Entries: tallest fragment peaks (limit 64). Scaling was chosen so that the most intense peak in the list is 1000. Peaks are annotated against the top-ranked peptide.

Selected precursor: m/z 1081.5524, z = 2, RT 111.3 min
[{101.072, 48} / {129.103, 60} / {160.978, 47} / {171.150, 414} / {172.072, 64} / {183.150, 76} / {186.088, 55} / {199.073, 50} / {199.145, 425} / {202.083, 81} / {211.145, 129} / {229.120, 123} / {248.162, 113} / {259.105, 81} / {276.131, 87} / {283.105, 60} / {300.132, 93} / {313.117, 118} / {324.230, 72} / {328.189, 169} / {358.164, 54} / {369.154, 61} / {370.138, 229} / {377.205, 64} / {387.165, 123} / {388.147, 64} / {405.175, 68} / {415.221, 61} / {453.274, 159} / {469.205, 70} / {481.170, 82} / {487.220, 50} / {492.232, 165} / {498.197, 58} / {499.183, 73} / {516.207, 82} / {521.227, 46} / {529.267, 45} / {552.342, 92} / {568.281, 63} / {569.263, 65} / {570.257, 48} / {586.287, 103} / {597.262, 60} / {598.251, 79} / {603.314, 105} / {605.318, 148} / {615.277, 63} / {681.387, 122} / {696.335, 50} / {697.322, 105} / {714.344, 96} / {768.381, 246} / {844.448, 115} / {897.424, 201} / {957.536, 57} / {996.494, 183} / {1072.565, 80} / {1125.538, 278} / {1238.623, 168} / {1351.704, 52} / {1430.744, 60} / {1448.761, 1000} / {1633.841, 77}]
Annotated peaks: 101.072 = imm. Q | 129.103 = y1-H2O | 171.150 = a2 | 172.072 = internal-NG | 183.150 = internal-PL-CO | 186.088 = internal-GQ | 199.145 = b2 | 202.083 = internal-SN | 211.145 = internal-PL | 229.120 = internal-VE | 248.162 = y2 | 259.105 = internal-SNG | 300.132 = internal-NGQ | 324.230 = internal-PLI | 328.189 = b3 | 358.164 = internal-EVE | 377.205 = y3 | 387.165 = internal-SNGQ | 388.147 = internal-ESNG | 415.221 = b4 | 453.274 = internal-PLIE | 492.232 = y4 | 521.227 = internal-EVEY | 529.267 = b5 | 552.342 = internal-PLIEV | 568.281 = b6-H2O | 569.263 = b6-NH3 | 586.287 = b6 | 605.318 = y5 | 681.387 = internal-PLIEVE | 696.335 = b7-H2O | 697.322 = b7-NH3 | 714.344 = b7 | 768.381 = y6 | 897.424 = y7 | 996.494 = y8 | 1125.538 = y9 | 1238.623 = y10 | 1351.704 = y11 | 1430.744 = y12-H2O | 1448.761 = y12 | 1633.841 = y14
Sequence: VVESNGQPLIEVEYLDETK
Probability correct: 99%
Other candidates: none close
Modifications: none | Chemical formula: C95H152N22O35 | Backbone bonds with an ion: 16 of 18 | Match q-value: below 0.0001 | Organism: Candida albicans | Measured neutral mass: 2161.090 Da

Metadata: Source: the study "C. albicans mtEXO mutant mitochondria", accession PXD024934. This sample is of Candida albicans origin. The sample: material: isolated mitochondria; extract: FASP trypsin digest. Protein digestion was performed with trypsin. Instrument and fragmentation method: LTQ Orbitrap Elite, HCD.